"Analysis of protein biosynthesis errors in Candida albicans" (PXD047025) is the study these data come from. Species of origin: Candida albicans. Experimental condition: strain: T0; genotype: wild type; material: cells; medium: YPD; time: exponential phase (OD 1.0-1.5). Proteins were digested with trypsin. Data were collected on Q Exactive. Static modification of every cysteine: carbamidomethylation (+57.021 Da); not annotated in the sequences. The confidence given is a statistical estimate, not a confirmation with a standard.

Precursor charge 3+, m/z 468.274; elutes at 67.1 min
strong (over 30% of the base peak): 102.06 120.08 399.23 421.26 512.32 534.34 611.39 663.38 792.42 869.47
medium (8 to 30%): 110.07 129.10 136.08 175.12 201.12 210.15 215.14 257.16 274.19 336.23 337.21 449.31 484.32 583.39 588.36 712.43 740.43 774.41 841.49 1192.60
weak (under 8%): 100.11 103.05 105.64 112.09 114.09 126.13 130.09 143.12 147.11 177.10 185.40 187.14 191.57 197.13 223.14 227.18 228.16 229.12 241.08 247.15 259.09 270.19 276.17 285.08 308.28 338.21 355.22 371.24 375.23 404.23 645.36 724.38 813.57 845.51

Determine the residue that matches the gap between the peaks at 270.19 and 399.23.
The residue mass of glutamate (E) is 129.04, which matches the gap of 129.04.

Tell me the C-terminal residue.
R = arginine.

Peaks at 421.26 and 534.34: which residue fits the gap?
A gap of 113.08 fits leucine or isoleucine (L/I), residue mass 113.08.

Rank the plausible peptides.
#1 RLELVEELFVR [99%]

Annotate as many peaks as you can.
- 102.06: immonium E
- 112.09: immonium R-17
- 120.08: immonium F
- 175.12: y1
- 201.12: int. VE-28
- 229.12: int. VE
- 241.08: int. EE-18
- 247.15: int. FV
- 257.16: y2-17
- 259.09: int. EE
- 270.19: b2
- 274.19: y2
- 371.24: a3
- 399.23: b3
- 404.23: y3-17
- 421.26: y3
- 484.32: a4
- 512.32: b4
- 534.34: y4
- 611.39: b5
- 645.36: y5-18
- 663.38: y5
- 740.43: b6
- 774.41: y6-18
- 792.42: y6
- 869.47: b7

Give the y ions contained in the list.
y1, y2, y3, y4, y5 and y6.